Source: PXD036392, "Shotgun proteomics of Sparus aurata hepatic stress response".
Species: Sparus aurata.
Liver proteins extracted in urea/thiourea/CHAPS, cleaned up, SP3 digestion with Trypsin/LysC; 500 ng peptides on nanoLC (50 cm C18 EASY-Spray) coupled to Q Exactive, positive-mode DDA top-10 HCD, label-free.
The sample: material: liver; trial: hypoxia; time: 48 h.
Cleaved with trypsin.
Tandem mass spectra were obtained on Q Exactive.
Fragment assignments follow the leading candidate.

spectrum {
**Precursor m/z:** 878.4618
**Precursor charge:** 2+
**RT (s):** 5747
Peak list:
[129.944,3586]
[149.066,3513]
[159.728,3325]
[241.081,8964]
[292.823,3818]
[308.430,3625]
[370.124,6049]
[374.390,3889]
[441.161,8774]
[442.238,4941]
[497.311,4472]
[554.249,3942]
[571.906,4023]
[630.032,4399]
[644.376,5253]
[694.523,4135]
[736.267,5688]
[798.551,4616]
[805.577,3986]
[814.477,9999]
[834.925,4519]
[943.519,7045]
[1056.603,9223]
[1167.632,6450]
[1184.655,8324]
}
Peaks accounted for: y6 (644.376) | y8 (814.477) | y9 (943.519) | y10 (1056.603) | y11 (1184.655) | y11-NH3 (1167.632) | b2-H2O (241.081) | b3-H2O (370.124) | b4-H2O (441.161) | b5-H2O (554.249)
Plausible peptides:
1. EEEAIQLEGLNAAQIK (highly likely)
Modifications: none; Molecular formula: C75H126N20O28; Calculated mass: 1754.9050 Da; Precursor error: +2.3 ppm; Explained intensity: 54%; Backbone bonds with an ion: 5 of 15; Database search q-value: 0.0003; Measured neutral mass: 1754.909 Da; Residues whose order the peaks leave open: E1-I5, G9-L10, N11-K16